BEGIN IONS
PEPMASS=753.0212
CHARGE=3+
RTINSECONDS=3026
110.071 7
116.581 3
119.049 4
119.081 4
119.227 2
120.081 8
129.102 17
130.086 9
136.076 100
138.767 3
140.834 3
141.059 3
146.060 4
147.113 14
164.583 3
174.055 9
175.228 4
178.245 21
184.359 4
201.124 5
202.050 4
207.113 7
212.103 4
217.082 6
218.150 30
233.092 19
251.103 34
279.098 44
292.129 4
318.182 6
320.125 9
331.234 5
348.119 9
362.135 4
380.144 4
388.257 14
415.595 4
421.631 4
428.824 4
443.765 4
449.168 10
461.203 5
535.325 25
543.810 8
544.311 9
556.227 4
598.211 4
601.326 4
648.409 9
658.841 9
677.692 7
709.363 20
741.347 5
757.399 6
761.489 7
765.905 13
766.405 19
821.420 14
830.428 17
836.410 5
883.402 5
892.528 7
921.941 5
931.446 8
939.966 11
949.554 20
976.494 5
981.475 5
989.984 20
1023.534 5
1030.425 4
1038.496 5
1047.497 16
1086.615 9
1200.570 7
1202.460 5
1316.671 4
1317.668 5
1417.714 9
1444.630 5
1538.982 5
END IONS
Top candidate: YDTW(diox)ELTDDHGMLIFGIAK, 90%
Mods: dioxidation on W4 | Chemical formula: C102H149N23O33S | Monoisotopic mass: 2256.0409 Da | Share of listed intensity explained: 75% | Backbone bonds with an ion: 18 of 18 | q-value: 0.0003 | Precursor neutral mass: 2256.042 Da
Annotated peaks:
imm H: 110.071
imm F: 120.081
y1-H2O+: 129.102
y1-NH3+: 130.086
imm Y: 136.076
y1+: 147.113
y2-NH3+: 201.124
int. DT: 217.082
y2+: 218.150
a2+: 251.103
b2+: 279.098
int. TW(diox)-CO: 292.129
int. IFG: 318.182
int. TW(diox): 320.125
y3+: 331.234
int. W(diox)E: 348.119
b3-H2O+: 362.135
b3+: 380.144
y4+: 388.257
int. TW(diox)E: 449.168
int. W(diox)EL: 461.203
y5+: 535.325
y10++: 543.810
y10++ 13C: 544.311
b4+: 598.211
y11++: 601.326
y6+: 648.409
y12++: 658.841
y13++: 709.363
y14-NH3++: 757.399
y7+: 761.489
y14++: 765.905
y14++ 13C: 766.405
y15-H2O++: 821.420
y15++: 830.428
y8+: 892.528
y9+: 949.554
y17-NH3++: 981.475
y17++: 989.984
y18-H2O++: 1038.496
y18++: 1047.497
y10+: 1086.615
y12+: 1316.671
y12+ 13C: 1317.668
y13+: 1417.714

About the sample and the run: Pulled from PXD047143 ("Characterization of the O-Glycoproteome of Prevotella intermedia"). Taxon: Prevotella intermedia ATCC 25611 = DSM 20706. Cells lysed and fractionated; SDS-PAGE into 12 gel segments, in-gel trypsin digestion; Dionex UHPLC with Orbitrap Fusion Lumos, FAIMS, HCD/CID/ETD/EThcD. Recorded for this sample: strain: ATCC 25611. Proteins were subjected to digestion with trypsin. Instrument = Orbitrap Fusion Lumos.